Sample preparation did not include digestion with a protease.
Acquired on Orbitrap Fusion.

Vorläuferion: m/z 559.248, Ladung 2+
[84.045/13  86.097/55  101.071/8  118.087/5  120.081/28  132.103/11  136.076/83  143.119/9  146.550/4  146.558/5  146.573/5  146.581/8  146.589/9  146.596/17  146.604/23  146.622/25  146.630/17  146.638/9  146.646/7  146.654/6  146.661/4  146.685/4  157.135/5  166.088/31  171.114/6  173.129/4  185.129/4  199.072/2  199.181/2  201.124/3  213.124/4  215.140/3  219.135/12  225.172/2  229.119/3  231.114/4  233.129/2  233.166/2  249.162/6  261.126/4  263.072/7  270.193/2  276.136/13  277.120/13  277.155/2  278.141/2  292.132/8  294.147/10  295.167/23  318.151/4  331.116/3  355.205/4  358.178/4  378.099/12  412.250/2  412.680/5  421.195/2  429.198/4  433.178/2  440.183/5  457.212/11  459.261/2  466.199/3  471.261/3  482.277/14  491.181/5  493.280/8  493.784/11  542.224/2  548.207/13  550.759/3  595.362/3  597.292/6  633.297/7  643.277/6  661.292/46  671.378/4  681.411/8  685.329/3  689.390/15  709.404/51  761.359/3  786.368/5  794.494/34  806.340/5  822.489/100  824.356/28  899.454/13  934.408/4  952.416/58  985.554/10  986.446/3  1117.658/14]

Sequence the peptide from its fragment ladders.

In neutral form, the 2+ precursor at m/z 559.248 has a mass of 1116.481 Da.

y series, read from the C-terminus, beginning at water plus a proton (19.018):
y1 166.088: +147.070 = F
y2 294.147: +128.059 = Q
y3 457.212: +163.065 = Y
y5 685.329: +228.117 = possibly D + L/I, or E + V
The last y ion falls 432.16 short of MH+, which corresponds to an open gap

For the b series, read from the N-terminus and start from a proton (1.007):
b2 171.114: +170.107 = possibly A + V, or G + L/I
b3 318.151: +147.037 = M(+15.99)
b4 433.178: +115.027 = D
b5 548.207: +115.029 = D
b6 661.292: +113.085 = L/I
b7 824.356: +163.064 = Y
b8 952.416: +128.060 = Q
What remains between the final b ion and the whole peptide (MH+, less water)? 147.06 = F

The steps fix [170.107]M(+15.99)DDLYQF, where a mass stands for residues that they leave open. Mass does not tell L from I, so L stands for either.

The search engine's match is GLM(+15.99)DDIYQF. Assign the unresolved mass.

170.107 Da is GL, whose residues add up to 170.106.
Peptide mass: 1116.480 Da (calculated).

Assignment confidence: 0.99
Fragment matches: 136.076 -> imm. Y | 952.416 -> b8 | 86.097 -> imm. L/I | 661.292 -> b6 | 166.088 -> y1 | 120.081 -> imm. F | 824.356 -> b7 | 548.207 -> b5 | 277.120 -> y2-NH3 | 276.136 -> y2-H2O | 84.045 -> imm. Q-NH3 | 378.099 -> int M(+15.99)DD | 457.212 -> y3 | 294.147 -> y2 | 143.119 -> a2 | 101.071 -> imm. Q | 633.297 -> a6 | 171.114 -> b2 | 643.277 -> b6-H2O | 597.292 -> b6-CH4SO | 806.340 -> b7-H2O | 440.183 -> y3-NH3 | 491.181 -> int LM(+15.99)DD | 318.151 -> b3 | 934.408 -> b8-H2O | 685.329 -> y5 | 433.178 -> b4
Likely also present: ALDEPPYLTV/2 at m/z 559.29, with 118.087 -> y1 | 185.129 -> b2 | 219.135 -> y2 | 429.198 -> b4 | 689.390 -> y6 | 786.368 -> b7 | 899.454 -> b8